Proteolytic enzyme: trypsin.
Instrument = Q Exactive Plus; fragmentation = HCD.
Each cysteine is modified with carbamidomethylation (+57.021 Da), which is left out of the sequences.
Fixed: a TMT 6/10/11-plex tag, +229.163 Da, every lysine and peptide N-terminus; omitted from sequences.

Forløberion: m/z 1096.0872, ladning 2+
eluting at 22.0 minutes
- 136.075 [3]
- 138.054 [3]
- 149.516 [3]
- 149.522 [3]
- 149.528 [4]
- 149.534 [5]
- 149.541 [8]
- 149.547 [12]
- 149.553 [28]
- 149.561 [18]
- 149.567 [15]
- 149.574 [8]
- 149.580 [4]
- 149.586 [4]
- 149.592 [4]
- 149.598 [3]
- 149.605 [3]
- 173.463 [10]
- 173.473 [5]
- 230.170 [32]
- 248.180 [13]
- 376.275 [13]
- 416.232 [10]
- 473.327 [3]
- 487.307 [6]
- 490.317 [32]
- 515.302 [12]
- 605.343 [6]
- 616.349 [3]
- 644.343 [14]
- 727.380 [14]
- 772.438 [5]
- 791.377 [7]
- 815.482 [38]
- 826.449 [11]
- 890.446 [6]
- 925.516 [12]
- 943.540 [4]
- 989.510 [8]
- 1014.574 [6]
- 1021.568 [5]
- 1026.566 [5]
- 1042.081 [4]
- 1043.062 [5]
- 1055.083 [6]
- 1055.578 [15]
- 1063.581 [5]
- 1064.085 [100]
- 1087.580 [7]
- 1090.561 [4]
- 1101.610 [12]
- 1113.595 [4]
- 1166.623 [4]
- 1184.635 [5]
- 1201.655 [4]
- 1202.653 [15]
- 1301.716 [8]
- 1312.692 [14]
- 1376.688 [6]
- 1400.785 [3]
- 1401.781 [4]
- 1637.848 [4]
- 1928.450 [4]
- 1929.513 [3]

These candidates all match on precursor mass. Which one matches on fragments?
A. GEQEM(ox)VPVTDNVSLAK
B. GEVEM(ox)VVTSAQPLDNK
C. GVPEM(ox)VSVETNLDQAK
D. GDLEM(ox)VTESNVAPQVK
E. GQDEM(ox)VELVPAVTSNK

It is B, GEVEM(ox)VVTSAQPLDNK. Matched fragment ions of the b and y series: 2 for A, 18 for B, 1 for C, 7 for D and 2 for E.

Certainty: almost certain, 99%
Fragment annotation: 1064.085 is p-CH4SO²⁺, 815.482 is y5, 490.317 is y2, 230.170 is intact tag, 1202.653 is y9, 1312.692 is b11-CH4SO, 727.380 is b5-CH4SO, 644.343 is b4, 376.275 is y1, 515.302 is b3, 925.516 is b7-CH4SO, 1101.610 is y8, 826.449 is b6-CH4SO, 416.232 is b2, 989.510 is b7, 1301.716 is y10, 791.377 is b5, 1087.580 is p-NH3²⁺, 605.343 is y3, 1376.688 is b11, 1014.574 is y7, 487.307 is a3, 890.446 is b6, 1026.566 is b8-CH4SO, 1184.635 is y9-H2O, 1401.781 is y11 13C, 1637.848 is b14-CH4SO, 1113.595 is b9-CH4SO, 943.540 is y6, 1090.561 is b8, 1400.785 is y11, 616.349 is a4